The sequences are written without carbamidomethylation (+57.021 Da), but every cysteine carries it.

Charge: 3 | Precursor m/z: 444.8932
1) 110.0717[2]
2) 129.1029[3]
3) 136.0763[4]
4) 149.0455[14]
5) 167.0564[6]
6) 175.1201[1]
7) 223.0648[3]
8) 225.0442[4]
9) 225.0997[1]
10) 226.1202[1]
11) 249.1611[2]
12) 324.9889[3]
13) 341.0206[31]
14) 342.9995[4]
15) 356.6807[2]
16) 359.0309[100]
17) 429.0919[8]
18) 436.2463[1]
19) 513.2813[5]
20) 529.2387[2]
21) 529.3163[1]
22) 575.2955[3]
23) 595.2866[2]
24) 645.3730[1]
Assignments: 175.1201 (y1), 513.2813 (y5), 225.0997 (b2), 595.2866 (b6), 110.0717 (Imm-H)
Possible peptides: {"SHVAAEPQPGPSR": "high"}
Modified residues: none | Molecular formula: C56H89N19O19 | Calculated monoisotopic mass: 1331.6582 Da | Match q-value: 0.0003 | Source protein: Zinc finger protein 275 (ZNF275, Q9NSD4) | Species: Homo sapiens

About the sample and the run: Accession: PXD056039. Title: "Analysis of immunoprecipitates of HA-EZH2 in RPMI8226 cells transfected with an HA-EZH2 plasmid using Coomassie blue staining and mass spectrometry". The biological material was derived from Homo sapiens. Sample conditions: strain: RPMI8226; material: myeloma cell line immunoprecipitate; genotype: transfected with HA-EZH2 plasmid; treatment: anti-HA immunoprecipitation (bait HA-EZH2); extract: anti-HA immunoprecipitate, SDS-PAGE gel band, trypsin digest. Proteins were cut into peptides with trypsin. Precursors were fragmented using HCD; instrument: LTQ Orbitrap.